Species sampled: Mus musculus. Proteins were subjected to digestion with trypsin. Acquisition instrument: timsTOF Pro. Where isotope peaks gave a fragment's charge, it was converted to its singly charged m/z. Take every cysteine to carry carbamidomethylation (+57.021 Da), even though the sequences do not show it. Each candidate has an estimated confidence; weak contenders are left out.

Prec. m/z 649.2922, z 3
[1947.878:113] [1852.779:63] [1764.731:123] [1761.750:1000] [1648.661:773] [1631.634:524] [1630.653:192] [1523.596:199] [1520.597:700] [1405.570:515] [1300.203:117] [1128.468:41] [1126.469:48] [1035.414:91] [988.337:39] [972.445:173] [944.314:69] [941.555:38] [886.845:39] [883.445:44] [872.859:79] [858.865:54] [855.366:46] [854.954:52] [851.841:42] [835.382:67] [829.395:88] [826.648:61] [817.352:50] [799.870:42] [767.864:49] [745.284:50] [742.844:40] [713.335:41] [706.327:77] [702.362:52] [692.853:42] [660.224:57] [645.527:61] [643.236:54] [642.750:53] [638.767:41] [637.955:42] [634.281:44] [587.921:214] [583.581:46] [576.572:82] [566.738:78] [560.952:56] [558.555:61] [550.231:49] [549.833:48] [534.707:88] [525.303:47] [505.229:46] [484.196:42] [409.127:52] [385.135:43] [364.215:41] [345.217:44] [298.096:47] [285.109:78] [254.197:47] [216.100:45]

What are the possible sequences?
ALLQDSWCHEENCKR
Confidence: confident, 99%

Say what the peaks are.
298.096 is internal-CH | 566.738 is y8^2+ | 587.921 is y13^3+ | 706.327 is y5 | 817.352 is y6-H2O | 835.382 is y6 | 872.859 is y13-NH3^2+ | 972.445 is y7 | 1405.570 is y10 | 1520.597 is y11 | 1630.653 is y12-H2O | 1631.634 is y12-NH3 | 1648.661 is y12 | 1761.750 is y13